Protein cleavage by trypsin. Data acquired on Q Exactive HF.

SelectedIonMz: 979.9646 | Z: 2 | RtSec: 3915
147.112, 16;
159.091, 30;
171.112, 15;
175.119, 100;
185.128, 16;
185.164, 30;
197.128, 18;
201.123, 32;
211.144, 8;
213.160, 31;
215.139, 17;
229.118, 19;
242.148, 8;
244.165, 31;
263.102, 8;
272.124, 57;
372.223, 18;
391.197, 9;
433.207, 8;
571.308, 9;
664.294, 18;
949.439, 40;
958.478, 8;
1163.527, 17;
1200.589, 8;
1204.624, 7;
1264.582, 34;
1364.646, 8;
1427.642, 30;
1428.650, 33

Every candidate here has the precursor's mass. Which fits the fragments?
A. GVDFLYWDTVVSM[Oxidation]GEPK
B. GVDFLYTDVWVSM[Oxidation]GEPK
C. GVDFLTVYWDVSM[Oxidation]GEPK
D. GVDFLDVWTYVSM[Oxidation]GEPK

GVDFLYTDVWVSM[Oxidation]GEPK, candidate B. Match counts for b and y ions: 6 for A, 8 for B, 5 for C and 5 for D.

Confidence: confident
Annotation:
* 272.12 = b3
* 949.44 = y8
* 1264.58 = y11
* 1428.65 = y12 13C
* 244.17 = y2
* 1427.64 = y12
* 159.09 = imm. W
* 664.29 = y6
* 1163.53 = y10
* 147.11 = y1
* 263.10 = internal-DF
* 1364.65 = b12-18
* 1200.59 = y11-64